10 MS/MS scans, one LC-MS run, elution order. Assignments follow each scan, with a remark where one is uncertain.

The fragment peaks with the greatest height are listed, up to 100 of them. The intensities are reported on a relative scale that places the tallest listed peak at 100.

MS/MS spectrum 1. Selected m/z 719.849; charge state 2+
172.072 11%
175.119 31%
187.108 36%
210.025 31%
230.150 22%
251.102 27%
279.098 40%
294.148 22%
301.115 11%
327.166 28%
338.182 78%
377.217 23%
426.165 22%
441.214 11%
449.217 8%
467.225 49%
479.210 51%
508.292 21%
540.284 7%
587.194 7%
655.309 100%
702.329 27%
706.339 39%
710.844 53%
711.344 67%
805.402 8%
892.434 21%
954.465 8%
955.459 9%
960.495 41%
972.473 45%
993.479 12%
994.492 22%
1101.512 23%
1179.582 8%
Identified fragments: 175.119 [y1+], 338.182 [y2+], 467.225 [y3+], 960.495 [y7+], 251.102 [b2+], 479.210 [b4+], 972.473 [b8+], 1101.512 [b9+], 449.217 [y3-H2O+], 954.465 [b8-H2O+], 955.459 [b8-NH3+], 710.844 [precursor-H2O++], 711.344 [precursor-NH3++]
Peptide call: EVLDKHIDEYR + a sodium ion in place of a proton (+21.982 Da) (site open)
Confidence in the match: 90%

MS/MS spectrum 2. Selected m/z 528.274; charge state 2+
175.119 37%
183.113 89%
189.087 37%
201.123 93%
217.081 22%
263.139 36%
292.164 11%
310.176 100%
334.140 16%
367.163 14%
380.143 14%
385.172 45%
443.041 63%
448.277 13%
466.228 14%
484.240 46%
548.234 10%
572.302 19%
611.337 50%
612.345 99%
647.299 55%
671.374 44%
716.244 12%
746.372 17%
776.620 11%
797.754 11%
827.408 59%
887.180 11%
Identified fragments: 310.176 [y2+], 572.302 [y4+], 671.374 [y5+], 385.172 [b3+], 484.240 [b4+], 647.299 [b5+], 746.372 [b6+], 292.164 [y2-H2O+], 367.163 [b3-H2O+], 466.228 [b4-H2O+]
Peptide call: [Delta:H(2)C(2)]-DDKVYVYK
Confidence in the match: 80%

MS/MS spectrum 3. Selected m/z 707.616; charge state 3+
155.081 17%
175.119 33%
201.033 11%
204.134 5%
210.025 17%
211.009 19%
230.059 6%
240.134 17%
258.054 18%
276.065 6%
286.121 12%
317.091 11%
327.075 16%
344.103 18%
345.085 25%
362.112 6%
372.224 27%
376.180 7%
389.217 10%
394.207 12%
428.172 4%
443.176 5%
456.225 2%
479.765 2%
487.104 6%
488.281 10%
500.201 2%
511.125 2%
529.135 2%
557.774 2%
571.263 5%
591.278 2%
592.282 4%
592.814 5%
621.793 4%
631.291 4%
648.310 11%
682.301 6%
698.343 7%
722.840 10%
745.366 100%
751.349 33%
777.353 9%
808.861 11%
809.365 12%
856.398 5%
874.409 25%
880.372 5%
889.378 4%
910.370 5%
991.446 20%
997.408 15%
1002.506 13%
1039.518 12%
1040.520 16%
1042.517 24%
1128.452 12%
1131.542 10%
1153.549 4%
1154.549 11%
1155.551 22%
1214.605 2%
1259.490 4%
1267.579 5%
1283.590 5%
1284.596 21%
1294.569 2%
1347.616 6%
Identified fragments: 175.119 [y1+], 389.217 [y3+], 488.281 [y4+], 648.310 [y5+], 745.366 [y6+], 874.409 [y7+], 1002.506 [y8+], 1131.542 [y9+], 1347.616 [y11+], 722.840 [y12++], 751.349 [y13++], 808.861 [y14++], 201.033 [b2+], 258.054 [b3+], 345.085 [b4+], 631.291 [y5-NH3+], 856.398 [y7-H2O+], 621.793 [y10-H2O++], 880.372 [y15-NH3++], 327.075 [b4-H2O+], 487.104 [b5-H2O+], 230.059 [a3+], 317.091 [a4+], 155.081 [internal GP], 276.065 [internal C[Carbamidomethyl]D], 362.112 [internal GGSC[Carbamidomethyl]], 443.176 [internal PSEE], 456.225 [internal PC[Carbamidomethyl]VV], 809.365 [y14++ M+1]
Peptide call: C[Pyro-carbamidomethyl]GGSC[Carbamidomethyl]DGPSEEKEPC[Carbamidomethyl]VVDR
Confidence in the match: 75%

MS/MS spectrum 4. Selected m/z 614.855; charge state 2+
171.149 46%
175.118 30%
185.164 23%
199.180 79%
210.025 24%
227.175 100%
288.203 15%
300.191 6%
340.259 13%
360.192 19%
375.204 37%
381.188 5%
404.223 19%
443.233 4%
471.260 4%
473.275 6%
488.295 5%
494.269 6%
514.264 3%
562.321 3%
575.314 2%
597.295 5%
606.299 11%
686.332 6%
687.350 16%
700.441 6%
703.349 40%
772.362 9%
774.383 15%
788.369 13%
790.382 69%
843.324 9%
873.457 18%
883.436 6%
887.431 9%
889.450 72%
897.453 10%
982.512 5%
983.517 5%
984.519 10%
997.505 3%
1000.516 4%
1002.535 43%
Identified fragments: 175.118 [y1+], 404.223 [y3+], 606.299 [y4+], 703.349 [y5+], 790.382 [y6+], 889.450 [y7+], 1002.535 [y8+], 227.175 [b2+], 340.259 [b3+], 984.519 [y8-H2O+], 199.180 [a2+], 300.191 [internal IVS]
Peptide call: LLIVSPW[Oxidation]TQR
Confidence in the match: 75%

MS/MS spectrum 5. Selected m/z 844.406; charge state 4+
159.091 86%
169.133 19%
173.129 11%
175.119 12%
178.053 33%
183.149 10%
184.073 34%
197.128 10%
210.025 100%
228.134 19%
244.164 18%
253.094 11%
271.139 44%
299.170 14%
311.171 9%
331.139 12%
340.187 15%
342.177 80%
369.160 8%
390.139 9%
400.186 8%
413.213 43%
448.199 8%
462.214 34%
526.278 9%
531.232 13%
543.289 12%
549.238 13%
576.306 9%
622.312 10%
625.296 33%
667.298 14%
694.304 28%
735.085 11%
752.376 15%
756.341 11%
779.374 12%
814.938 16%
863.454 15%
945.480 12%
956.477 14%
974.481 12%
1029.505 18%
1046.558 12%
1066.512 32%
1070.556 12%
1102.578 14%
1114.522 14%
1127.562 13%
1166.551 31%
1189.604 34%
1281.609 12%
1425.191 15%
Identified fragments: 244.164 [y2+], 543.289 [y5+], 1066.512 [y20++], 1166.551 [y22++], 1281.609 [y24++], 271.139 [b2+], 342.177 [b3+], 413.213 [b4+], 1029.505 [y19-NH3++], 228.134 [internal AVG], 299.170 [internal LQG]
Peptide call: [Carbamyl]-VQAAVGPM[Oxidation]TESLGEGQGQAAKDYIEELQGNPK
Confidence in the match: 35%

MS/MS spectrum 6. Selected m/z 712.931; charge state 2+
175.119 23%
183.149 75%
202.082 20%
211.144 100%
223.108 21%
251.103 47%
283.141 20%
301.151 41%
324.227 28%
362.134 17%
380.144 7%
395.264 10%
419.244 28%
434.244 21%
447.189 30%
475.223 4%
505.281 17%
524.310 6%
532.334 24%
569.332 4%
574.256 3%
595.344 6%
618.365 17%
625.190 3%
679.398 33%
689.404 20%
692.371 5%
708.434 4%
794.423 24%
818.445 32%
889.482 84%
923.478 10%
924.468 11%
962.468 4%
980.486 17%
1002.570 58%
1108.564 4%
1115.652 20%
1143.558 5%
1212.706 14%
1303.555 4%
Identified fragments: 434.244 [y4+], 505.281 [y5+], 618.365 [y6+], 689.404 [y7+], 818.445 [y8+], 889.482 [y9+], 1002.570 [y10+], 1115.652 [y11+], 1212.706 [y12+], 324.227 [internal PLI], 395.264 [internal PLIA], 524.310 [internal PLIAE], 595.344 [internal PLIAEA]
Peptide call: LVPLIAEALAMGVK
Confidence in the match: 99%
Mods: none
Chemical formula: C66H117N15O17S
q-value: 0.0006
Peptide ends: one end was not made by the enzyme
Stretches of unproven order: L1-V2, M11-K14

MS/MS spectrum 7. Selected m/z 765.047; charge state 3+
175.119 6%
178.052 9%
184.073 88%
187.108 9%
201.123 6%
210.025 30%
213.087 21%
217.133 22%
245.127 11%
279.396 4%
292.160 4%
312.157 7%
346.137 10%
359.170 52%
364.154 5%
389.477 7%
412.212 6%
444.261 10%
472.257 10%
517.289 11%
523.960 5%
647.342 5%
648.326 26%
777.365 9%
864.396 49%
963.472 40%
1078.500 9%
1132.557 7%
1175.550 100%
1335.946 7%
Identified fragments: 175.119 [y1+], 517.289 [y4+], 648.326 [y5+], 777.365 [y6+], 864.396 [y7+], 963.472 [y8+], 1078.500 [y9+], 1175.550 [y10+], 647.342 [b6+], 187.108 [internal VS], 213.087 [internal PD], 217.133 [internal PF-CO], 245.127 [internal PF], 312.157 [internal PDV], 359.170 [internal PFN], 472.257 [internal IPFN]
Peptide call: GIFTDIPFNIPDVSEMGVWR
Confidence in the match: 90%
Mods: none
Chemical formula: C106H157N25O30S
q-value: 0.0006
Peptide ends: one end was not made by the enzyme
Stretches of unproven order: G1-I6, P7-I10, G17-W19

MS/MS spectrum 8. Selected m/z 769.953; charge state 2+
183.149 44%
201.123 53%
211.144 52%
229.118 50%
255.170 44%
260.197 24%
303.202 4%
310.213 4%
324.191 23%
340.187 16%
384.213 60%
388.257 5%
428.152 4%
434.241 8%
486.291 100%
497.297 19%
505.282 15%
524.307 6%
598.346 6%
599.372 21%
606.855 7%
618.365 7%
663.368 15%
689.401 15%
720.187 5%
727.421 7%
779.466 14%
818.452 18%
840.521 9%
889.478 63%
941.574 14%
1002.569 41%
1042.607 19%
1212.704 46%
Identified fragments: 260.197 [y2+], 486.291 [y4+], 599.372 [y5+], 840.521 [y7+], 941.574 [y8+], 1042.607 [y9+], 255.170 [b2+], 384.213 [b3+], 497.297 [b4+], 598.346 [b5+], 340.187 [internal IPE]
Peptide call: [Formyl]-LLEITTLQIPEIK
Confidence in the match: 90%
Mods: formylation on the N-terminus
Chemical formula: C71H123N15O22
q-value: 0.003
Stretches of unproven order: L1-L2, L7-Q8, P10-E11, I12-K13

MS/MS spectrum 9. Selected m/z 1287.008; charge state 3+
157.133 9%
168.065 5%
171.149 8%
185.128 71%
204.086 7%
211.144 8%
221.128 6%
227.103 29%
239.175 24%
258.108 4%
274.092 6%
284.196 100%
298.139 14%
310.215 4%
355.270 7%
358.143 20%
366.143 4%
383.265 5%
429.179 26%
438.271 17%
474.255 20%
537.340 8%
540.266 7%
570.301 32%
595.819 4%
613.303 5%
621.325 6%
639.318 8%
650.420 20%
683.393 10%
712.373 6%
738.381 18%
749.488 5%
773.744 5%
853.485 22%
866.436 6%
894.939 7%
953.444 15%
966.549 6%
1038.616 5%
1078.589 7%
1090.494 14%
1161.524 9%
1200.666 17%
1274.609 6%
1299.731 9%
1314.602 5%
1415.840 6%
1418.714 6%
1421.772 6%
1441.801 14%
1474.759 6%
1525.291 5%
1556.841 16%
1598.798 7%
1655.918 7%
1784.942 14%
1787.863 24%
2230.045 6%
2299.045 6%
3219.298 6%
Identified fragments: 474.255 [y4+], 621.325 [y5+], 953.444 [y8+], 1090.494 [y9+], 1161.524 [y10+], 1274.609 [y11+], 1787.863 [y16+], 1418.714 [y25++], 185.128 [b2+], 284.196 [b3+], 383.265 [b4+], 157.133 [a2+], 355.270 [a4+], 310.215 [internal PLV], 358.143 [internal PEM], 429.179 [internal PEMA], 438.271 [internal PLVQ], 537.340 [internal PLVQV], 639.318 [internal PEMAPL], 650.420 [internal PLVQVL]
Peptide call: LAVVPEMAPLVQVLVYSM[Oxidation]LPSETVIAHSMNFPTEK via the M+2 peak
Confidence in the match: 65%
Other possibilities: LAVVPEM[Oxidation]APLVQVLVYSMLPSETVIAHSMNFPTEK via the M+2 peak [15%]

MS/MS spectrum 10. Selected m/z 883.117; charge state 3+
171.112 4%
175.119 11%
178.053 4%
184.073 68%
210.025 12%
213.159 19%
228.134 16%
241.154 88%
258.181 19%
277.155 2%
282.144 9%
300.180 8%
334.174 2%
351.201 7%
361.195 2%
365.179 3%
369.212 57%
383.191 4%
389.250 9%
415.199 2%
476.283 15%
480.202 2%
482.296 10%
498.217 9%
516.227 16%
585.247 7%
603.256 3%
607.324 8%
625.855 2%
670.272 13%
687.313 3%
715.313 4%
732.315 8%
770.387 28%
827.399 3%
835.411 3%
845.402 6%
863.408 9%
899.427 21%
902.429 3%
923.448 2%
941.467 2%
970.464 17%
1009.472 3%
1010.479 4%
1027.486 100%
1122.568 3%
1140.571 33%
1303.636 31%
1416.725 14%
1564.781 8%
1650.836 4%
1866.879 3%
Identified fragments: 175.119 [y1+], 389.250 [y3+], 476.283 [y4+], 607.324 [y5+], 770.387 [y6+], 899.427 [y7+], 970.464 [y8+], 1027.486 [y9+], 1140.571 [y10+], 1303.636 [y11+], 1416.725 [y12+], 1866.879 [y16+], 241.154 [b2+], 369.212 [b3+], 482.296 [b4+], 1009.472 [y9-H2O+], 1122.568 [y10-H2O+], 351.201 [b3-H2O+], 213.159 [a2+], 171.112 [internal LG], 228.134 [internal VQ], 277.155 [internal LY], 334.174 [internal YLG], 516.227 [internal PTTTD]
Peptide call: [Formyl]-LVQLPTTTDSFLYLGAEYMSTIR
Confidence in the match: 80%

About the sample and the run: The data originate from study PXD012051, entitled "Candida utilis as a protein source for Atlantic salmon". Sample origin: Salmo salar. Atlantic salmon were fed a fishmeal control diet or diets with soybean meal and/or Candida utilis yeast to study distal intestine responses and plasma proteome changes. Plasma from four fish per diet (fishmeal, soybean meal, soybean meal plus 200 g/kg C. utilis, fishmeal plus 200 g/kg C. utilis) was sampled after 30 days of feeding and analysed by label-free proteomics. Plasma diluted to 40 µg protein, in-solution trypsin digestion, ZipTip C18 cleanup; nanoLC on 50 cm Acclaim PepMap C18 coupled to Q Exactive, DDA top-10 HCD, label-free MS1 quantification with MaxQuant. Experimental condition: material: blood plasma. The protease here was trypsin. Instrument of acquisition: Q Exactive.